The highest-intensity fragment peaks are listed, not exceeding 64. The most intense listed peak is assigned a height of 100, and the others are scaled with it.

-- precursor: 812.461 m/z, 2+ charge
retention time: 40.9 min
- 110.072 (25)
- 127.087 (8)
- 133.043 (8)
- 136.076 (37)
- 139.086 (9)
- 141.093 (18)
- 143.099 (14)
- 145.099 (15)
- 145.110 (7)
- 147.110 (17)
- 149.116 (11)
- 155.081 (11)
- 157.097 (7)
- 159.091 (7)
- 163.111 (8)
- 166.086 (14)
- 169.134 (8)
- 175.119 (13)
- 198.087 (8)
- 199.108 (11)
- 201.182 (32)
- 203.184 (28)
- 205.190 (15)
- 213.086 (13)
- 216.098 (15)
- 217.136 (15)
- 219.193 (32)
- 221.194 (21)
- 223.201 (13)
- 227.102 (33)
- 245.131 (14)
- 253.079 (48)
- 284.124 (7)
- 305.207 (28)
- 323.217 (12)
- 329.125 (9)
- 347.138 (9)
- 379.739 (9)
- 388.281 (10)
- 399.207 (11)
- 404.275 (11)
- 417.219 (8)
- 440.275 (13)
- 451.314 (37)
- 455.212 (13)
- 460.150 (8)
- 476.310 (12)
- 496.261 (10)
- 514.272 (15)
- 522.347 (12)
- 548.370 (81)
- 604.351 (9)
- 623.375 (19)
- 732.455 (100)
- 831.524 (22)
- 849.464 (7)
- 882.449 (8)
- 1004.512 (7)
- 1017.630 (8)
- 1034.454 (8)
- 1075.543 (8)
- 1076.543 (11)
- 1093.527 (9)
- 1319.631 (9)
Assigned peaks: 451.31 -> y(1) | 548.37 -> y(2) | 732.46 -> y(4) | 831.52 -> y(5) | 1017.63 -> y(7) | 245.13 -> b(2) | 1076.54 -> b(10) | 217.14 -> a(2) | 329.13 -> int MNT-H2O | 347.14 -> int MNT
Plausible peptides:
#1 IMNTFSVVPSPK(+304.21) | 99%
Mods: an iTRAQ 8-plex tag on K12
Theoretical neutral mass: 1622.9009 Da
Matched intensity: 28%
Cleavages seen: 6 of 11
Neutral mass: 1622.907 Da

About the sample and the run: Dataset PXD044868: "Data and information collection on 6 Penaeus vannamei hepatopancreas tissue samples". Biological source: Penaeus vannamei. The sample: material: hepatopancreas; treatment: white spot syndrome virus infection; time: 12 h post infection. The enzyme used for digestion was trypsin. Source instrument: Q Exactive HF.